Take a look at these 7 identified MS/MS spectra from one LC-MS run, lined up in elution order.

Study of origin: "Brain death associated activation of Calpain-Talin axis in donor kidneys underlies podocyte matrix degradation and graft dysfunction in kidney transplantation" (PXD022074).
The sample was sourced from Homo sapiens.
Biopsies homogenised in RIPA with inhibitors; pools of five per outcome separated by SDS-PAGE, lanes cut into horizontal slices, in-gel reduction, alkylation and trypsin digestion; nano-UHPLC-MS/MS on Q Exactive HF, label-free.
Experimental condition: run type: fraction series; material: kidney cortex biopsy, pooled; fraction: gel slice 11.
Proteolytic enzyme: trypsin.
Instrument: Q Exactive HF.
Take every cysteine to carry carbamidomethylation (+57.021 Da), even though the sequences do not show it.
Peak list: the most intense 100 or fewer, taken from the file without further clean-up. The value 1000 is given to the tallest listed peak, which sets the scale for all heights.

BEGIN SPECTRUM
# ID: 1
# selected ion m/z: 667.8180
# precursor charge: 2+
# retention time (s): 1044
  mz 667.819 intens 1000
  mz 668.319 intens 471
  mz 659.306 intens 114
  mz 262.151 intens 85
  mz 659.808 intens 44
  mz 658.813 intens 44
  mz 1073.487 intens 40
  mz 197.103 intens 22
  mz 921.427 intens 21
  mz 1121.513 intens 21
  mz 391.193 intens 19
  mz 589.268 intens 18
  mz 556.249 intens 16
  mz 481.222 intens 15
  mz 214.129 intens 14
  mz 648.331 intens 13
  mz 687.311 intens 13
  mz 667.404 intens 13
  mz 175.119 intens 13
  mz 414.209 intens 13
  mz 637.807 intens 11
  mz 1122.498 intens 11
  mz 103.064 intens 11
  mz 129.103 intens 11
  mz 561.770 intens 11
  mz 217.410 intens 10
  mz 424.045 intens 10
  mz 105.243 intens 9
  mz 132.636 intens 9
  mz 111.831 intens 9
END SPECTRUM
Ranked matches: {"GRAEGSEKEESR": 0.99}
Assigned peaks:
y1: 175.119
b2-NH3: 197.103
b2: 214.129
y2: 262.151
y3: 391.193
b4: 414.209
y5: 648.331
precursor-H2O²⁺: 658.813
precursor-NH3²⁺: 659.306
precursor-NH3²⁺ M+1: 659.808
precursor²⁺: 667.819
precursor²⁺ M+1: 668.319
b7: 687.311
y8: 921.427
b10: 1073.487
y10: 1121.513

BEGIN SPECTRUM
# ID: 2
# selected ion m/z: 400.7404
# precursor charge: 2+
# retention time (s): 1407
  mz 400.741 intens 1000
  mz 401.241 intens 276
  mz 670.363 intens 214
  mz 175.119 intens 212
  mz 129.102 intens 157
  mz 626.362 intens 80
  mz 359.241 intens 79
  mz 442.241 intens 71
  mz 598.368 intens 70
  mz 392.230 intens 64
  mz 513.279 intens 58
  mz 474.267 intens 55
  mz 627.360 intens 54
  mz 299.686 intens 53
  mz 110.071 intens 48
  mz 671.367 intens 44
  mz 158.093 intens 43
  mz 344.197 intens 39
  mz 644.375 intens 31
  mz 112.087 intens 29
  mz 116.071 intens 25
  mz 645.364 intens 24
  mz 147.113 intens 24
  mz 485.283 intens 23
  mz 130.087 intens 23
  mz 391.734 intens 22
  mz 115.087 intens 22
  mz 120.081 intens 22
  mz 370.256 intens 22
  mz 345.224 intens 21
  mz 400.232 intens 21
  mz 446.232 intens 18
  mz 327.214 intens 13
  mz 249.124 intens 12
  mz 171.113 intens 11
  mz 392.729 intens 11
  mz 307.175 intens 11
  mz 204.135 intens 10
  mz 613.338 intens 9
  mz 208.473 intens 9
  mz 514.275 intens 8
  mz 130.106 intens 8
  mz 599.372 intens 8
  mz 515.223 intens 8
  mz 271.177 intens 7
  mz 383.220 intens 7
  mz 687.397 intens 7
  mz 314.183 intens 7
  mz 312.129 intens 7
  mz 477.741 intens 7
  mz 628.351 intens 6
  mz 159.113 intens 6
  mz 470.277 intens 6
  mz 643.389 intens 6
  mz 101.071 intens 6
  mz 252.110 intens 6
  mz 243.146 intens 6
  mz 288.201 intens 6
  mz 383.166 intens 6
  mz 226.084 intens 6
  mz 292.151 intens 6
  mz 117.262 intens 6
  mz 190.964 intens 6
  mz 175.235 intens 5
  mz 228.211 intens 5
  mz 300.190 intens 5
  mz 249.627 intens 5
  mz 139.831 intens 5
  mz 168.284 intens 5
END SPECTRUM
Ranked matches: {"IGRDALR": 0.95}
Assigned peaks:
imm(R-NH3): 112.087
y1-NH3: 158.093
b2: 171.113
y1: 175.119
y2-NH3: 271.177
y2: 288.201
y5-NH3²⁺: 307.175
b3: 327.214
y6²⁺: 344.197
y3: 359.241
precursor-H2O²⁺: 391.734
precursor-NH3²⁺: 392.230
precursor-NH3²⁺ M+1: 392.729
precursor²⁺: 400.741
precursor²⁺ M+1: 401.241
b4: 442.241
y4: 474.267
a5: 485.283
b5: 513.279
a6: 598.368
a6 M+1: 599.372
y5-NH3: 613.338
b6: 626.362
b6 M+1: 627.360
y6-NH3: 670.363
y6-NH3 M+1: 671.367
y6: 687.397

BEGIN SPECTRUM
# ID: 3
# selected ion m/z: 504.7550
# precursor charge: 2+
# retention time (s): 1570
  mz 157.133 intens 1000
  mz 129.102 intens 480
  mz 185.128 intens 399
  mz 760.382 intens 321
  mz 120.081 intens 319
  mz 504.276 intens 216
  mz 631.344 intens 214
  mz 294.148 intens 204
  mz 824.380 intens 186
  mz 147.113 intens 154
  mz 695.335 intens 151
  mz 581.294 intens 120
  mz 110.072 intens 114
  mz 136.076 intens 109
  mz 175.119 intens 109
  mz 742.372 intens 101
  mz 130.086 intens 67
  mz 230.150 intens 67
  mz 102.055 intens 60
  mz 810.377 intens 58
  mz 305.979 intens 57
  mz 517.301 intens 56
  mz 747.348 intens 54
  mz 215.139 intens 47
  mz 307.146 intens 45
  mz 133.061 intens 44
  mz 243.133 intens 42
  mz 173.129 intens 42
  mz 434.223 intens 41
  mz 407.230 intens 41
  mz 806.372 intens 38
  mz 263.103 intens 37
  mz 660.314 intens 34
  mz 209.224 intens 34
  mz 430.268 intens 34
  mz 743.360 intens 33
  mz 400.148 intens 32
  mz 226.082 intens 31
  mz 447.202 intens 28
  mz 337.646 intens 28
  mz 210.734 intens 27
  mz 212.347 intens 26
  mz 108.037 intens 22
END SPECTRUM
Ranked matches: {"ALENSSLM(+15.99)K": 0.99}
Assigned peaks:
imm(E): 102.055
y1-H2O: 129.102
y1-NH3: 130.086
y1: 147.113
a2: 157.133
b2: 185.128
internal LE-CO: 215.139
y2-CH4SO: 230.150
internal LE: 243.133
y2: 294.148
y3: 407.230
y4-CH4SO: 430.268
y5-CH4SO: 517.301
y5: 581.294
y6-CH4SO: 631.344
y6: 695.335
y7-CH4SO: 760.382
y7-H2O: 806.372
y7: 824.380

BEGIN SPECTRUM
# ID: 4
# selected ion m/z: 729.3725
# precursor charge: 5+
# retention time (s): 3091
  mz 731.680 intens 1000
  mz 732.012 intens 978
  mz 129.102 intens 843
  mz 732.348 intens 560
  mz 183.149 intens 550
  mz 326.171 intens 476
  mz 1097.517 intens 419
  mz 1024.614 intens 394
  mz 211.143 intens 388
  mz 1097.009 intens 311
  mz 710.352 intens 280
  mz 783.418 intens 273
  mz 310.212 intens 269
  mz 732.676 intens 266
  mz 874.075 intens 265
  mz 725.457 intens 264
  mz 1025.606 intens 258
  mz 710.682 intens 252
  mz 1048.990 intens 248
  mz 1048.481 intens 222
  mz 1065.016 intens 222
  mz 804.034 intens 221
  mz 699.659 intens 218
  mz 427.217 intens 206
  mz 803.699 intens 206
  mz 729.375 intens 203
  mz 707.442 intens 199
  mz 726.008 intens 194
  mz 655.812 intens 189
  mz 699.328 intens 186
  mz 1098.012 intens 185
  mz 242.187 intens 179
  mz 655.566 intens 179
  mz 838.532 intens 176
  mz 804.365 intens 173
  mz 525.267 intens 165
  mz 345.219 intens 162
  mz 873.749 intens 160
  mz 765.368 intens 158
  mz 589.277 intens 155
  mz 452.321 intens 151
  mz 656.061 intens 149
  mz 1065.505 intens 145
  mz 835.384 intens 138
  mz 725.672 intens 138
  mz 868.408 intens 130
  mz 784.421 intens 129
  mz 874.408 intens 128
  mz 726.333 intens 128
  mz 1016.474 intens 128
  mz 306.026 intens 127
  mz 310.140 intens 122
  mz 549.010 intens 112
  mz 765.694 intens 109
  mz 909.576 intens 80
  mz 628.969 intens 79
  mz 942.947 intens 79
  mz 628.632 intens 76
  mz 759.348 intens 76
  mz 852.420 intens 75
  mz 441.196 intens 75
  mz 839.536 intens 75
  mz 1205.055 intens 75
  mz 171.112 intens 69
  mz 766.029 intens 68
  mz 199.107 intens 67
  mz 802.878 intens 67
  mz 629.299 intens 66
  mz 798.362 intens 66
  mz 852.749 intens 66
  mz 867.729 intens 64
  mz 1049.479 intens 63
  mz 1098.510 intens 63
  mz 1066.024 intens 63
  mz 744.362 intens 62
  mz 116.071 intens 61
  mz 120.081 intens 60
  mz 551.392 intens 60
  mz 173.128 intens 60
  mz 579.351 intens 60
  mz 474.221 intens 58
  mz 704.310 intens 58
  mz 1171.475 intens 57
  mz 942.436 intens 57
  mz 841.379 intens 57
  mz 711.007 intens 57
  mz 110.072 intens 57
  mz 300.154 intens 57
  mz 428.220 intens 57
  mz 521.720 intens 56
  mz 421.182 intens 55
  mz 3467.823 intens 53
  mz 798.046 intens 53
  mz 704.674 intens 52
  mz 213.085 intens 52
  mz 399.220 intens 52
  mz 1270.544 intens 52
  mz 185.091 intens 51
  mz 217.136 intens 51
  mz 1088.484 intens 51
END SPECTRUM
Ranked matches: {"KIPIVSSLADPLDTPPDSKEGIVVESNHDSHM(+15.99)AK": 0.99}
Assigned peaks:
imm(H): 110.072
y1-H2O: 129.102
b2: 242.187
internal LAD: 300.154
internal PPD: 310.140
internal PIV: 310.212
internal DPL: 326.171
internal EGIV: 399.220
y7²⁺: 421.182
internal PLDT: 427.217
internal PLDT M+1: 428.220
internal DPLD: 441.196
b4: 452.321
y9²⁺: 521.720
internal PPDSK: 525.267
b5: 551.392
y5: 589.277
y17³⁺: 628.632
y17³⁺ M+1: 628.969
y17³⁺ M+2: 629.299
y19³⁺: 699.328
y19³⁺ M+1: 699.659
y6: 704.310
b7-H2O: 707.442
b7: 725.457
precursor⁵⁺: 729.375
y20³⁺: 731.680
y20³⁺ M+1: 732.012
y20³⁺ M+2: 732.348
y20³⁺ M+3: 732.676
y21³⁺: 765.368
y22³⁺: 803.699
y22³⁺ M+1: 804.034
y22³⁺ M+2: 804.365
b8: 838.532
b8 M+1: 839.536
y7: 841.379
y24³⁺: 873.749
b9: 909.576
y17²⁺: 942.436
b10: 1024.614
y19²⁺: 1048.481
y19²⁺ M+1: 1048.990
y20-CH4SO²⁺: 1065.016
y20²⁺: 1097.009
y20²⁺ M+1: 1097.517
y20²⁺ M+2: 1098.012
y20²⁺ M+3: 1098.510
y10: 1171.475
y22²⁺: 1205.055
y11: 1270.544

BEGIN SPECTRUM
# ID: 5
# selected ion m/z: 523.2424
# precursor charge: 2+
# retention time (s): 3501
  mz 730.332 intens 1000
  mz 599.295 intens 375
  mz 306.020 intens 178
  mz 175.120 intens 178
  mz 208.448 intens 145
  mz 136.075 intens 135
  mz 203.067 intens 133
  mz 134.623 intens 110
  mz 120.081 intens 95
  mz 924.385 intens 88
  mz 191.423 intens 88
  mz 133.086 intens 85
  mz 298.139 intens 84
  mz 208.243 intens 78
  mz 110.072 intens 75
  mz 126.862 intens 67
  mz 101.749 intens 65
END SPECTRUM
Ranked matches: {"DSIMNYFR": 0.99}
Assigned peaks:
imm(F): 120.081
imm(Y): 136.075
y1: 175.120
b2: 203.067
b3-H2O: 298.139
y4: 599.295
y5: 730.332

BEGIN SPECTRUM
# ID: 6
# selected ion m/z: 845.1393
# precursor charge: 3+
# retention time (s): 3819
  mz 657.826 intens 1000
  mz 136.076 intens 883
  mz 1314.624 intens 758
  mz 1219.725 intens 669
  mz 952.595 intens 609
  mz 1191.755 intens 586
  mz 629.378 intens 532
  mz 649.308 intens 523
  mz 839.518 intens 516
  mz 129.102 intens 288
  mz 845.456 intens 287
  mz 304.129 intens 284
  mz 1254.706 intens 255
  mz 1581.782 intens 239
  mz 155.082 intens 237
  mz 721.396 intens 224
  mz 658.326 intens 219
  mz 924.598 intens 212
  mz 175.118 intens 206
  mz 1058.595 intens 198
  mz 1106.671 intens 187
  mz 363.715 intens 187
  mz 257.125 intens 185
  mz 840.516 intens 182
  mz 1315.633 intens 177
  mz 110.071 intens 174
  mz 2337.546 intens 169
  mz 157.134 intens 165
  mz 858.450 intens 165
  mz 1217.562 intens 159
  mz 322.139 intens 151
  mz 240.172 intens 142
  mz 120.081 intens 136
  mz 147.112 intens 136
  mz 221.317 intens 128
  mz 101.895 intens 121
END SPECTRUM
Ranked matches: {"YRIPVPILPGLPMNNHGNYIVR": 0.90}
Assigned peaks:
imm(H): 110.071
imm(Y): 136.076
internal PG: 155.082
y1: 175.118
b6²⁺: 363.715
b5: 629.378
y11-NH3²⁺: 649.308
y11²⁺: 657.826
y11²⁺ M+1: 658.326
y6: 721.396
b7: 839.518
b7 M+1: 840.516
y7: 858.450
a8: 924.598
b8: 952.595
b10: 1106.671
a11: 1191.755
y10: 1217.562
b11: 1219.725
y11: 1314.624
y11 M+1: 1315.633
y14: 1581.782

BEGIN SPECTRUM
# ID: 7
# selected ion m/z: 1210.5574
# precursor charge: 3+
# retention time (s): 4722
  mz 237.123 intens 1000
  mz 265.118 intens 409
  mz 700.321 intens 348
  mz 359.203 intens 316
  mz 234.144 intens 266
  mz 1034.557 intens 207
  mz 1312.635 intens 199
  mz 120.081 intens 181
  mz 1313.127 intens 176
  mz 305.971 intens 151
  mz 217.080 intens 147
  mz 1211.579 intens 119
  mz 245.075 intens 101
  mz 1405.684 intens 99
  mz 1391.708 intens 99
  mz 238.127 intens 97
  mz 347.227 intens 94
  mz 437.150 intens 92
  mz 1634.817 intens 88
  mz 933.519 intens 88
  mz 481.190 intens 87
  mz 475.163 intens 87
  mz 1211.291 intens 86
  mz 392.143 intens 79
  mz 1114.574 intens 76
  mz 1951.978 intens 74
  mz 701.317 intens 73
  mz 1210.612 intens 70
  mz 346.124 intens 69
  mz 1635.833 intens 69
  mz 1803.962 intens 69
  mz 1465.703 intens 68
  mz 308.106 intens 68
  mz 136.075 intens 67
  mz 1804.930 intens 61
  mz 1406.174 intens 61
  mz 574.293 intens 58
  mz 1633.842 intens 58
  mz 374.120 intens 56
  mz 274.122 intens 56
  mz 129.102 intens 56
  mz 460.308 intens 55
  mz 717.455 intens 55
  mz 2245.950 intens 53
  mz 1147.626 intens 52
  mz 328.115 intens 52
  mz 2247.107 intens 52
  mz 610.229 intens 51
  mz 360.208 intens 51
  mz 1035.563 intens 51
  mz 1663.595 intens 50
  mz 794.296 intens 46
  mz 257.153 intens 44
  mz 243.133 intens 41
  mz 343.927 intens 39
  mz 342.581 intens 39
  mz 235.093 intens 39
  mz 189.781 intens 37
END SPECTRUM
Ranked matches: {"TYTDEEFDELCFEFGLELDEITSEKEIISK": 0.90}
Assigned peaks:
imm(F): 120.081
y1-H2O: 129.102
imm(Y): 136.075
internal TD: 217.080
y2: 234.144
a2: 237.123
a2 M+1: 238.127
internal EL: 243.133
internal DE: 245.075
b2: 265.118
internal LC: 274.122
internal CF: 308.106
internal TDE-H2O: 328.115
internal TDE: 346.124
y3: 347.227
internal EFD: 392.143
internal CFE: 437.150
y4: 460.308
internal TDEE: 475.163
b4: 481.190
b5: 610.229
y6: 717.455
y8: 933.519
y9: 1034.557
y9 M+1: 1035.563
y12: 1391.708
y14: 1633.842
y16: 1803.962